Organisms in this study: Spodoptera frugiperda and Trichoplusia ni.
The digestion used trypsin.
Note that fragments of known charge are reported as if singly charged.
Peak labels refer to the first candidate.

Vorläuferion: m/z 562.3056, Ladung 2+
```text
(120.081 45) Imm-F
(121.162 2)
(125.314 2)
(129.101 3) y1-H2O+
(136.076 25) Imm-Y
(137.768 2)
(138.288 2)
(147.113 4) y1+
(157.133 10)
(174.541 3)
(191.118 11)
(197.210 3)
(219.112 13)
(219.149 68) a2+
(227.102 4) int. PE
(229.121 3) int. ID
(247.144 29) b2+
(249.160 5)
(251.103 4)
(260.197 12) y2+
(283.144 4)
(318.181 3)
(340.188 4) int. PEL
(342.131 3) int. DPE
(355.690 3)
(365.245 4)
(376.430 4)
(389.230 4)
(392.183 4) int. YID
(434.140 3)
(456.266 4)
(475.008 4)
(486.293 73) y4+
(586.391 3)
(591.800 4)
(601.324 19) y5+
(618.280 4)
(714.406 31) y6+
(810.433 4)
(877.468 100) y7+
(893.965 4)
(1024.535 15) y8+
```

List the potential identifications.
VFYIDPELK [0.99]

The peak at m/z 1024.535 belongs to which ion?
What appears at m/z 1024.535 is y8+, namely the last 8 residues (FYIDPELK), charge 1+.

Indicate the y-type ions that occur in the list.
y1, y2, y4, y5, y6, y7 and y8.

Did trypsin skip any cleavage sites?
Count: 0.